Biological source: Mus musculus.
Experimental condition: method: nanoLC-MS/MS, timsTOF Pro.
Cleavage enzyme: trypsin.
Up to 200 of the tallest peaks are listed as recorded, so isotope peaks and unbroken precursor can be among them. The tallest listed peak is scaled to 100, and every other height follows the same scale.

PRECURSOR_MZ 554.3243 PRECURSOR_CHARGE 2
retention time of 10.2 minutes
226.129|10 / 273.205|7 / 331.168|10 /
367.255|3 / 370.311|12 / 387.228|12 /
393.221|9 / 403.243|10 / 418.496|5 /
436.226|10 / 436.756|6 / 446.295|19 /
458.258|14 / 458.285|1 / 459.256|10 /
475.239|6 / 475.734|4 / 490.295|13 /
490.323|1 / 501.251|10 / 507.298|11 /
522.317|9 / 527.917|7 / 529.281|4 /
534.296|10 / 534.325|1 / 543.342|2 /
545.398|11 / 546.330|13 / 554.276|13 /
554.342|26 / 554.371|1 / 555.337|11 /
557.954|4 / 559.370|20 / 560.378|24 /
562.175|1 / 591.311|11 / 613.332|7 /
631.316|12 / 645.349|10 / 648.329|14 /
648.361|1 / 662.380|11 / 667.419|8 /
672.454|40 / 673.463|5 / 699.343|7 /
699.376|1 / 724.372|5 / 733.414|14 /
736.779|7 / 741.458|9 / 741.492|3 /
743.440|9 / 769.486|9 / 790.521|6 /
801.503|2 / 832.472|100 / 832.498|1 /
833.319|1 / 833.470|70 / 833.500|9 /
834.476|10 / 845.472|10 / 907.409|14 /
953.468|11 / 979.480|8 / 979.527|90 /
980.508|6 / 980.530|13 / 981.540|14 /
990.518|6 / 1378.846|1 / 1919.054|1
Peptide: KFC(cam)LLAVTR (probable)
Molecular formula: C50H86N14O12S | Monoisotopic mass: 1106.6270 Da | Precursor error: +6.3 ppm | Share of listed intensity explained: 46% | From protein: Lymphocyte antigen 6K (Ly6k, Q9CWP4) | Location: 45-53 | Order taken from the database: F2-C3, T8-R9
Peak identities: 458.258: b8-H2O++; 559.370: y5+; 645.349: b5-NH3+; 662.380: b5+; 672.454: y6+; 673.463: y6+ isotope; 733.414: b6+; 832.472: b7+; 833.470: b7+ isotope; 834.476: b7+ 2nd isotope; 979.527: y8+; 980.530: y8+ isotope; 981.540: y8+ 2nd isotope